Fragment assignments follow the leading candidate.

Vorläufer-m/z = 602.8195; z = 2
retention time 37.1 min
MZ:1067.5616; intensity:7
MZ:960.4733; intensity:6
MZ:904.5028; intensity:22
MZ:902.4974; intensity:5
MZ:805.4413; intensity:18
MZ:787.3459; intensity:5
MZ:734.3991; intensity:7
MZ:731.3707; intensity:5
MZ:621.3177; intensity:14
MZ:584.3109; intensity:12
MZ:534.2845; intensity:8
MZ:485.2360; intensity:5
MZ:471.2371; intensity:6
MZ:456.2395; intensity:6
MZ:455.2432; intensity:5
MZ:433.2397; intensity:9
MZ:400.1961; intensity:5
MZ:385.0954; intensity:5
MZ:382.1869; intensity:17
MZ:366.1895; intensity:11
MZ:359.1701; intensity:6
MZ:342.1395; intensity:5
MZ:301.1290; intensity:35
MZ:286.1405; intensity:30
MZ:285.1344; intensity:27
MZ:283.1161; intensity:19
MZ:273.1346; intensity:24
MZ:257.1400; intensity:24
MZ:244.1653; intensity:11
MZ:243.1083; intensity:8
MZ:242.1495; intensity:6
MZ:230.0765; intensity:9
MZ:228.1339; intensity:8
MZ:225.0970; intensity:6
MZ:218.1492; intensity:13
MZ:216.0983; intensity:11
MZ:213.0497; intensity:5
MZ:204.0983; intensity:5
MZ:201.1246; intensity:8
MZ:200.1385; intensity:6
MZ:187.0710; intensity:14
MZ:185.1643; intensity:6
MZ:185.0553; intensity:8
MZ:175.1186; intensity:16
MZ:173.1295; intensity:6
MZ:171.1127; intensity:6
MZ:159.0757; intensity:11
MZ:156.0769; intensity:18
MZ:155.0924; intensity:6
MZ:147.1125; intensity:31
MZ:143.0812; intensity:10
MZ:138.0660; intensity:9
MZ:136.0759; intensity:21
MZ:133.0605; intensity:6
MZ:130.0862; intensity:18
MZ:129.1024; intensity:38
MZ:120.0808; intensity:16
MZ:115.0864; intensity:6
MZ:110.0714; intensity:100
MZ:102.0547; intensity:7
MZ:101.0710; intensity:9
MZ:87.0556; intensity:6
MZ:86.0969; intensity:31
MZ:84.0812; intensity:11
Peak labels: {"y1": 147.11, "y2": 218.15, "y4": 433.24, "y5": 534.28, "y6": 621.32, "y7": 734.40, "y8": 805.44, "y9": 904.50, "b2": 301.13, "b3": 400.20, "b4": 471.24, "b5": 584.31, "y1-H2O": 129.10, "y1-NH3": 130.09, "y2-H2O": 200.14, "y2-NH3": 201.12, "b2-H2O": 283.12, "b3-H2O": 382.19, "b9-H2O++": 485.24, "a2": 273.13, "int VA": 171.11, "int TN": 216.10, "K-NH3 immonium": 84.08, "L/I immonium": 86.10, "N immonium": 87.06, "H immonium": 110.07, "F immonium": 120.08}
Best hit: H[Oxidation]FVALSTNTAK
Confidence in the match: 0.40
Alternatives: none close
Precursor neutral mass: 1203.624 Da

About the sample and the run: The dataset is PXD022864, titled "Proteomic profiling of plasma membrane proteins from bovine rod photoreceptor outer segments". The study's record names Bos taurus and Mus musculus. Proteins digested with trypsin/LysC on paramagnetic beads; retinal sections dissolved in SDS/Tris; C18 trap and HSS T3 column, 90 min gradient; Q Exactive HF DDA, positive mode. Experimental condition: material: retina serial section; section number: 3. Protein digestion was performed with trypsin. Mass spectrometer: Q Exactive HF. Fragmentation method: HCD.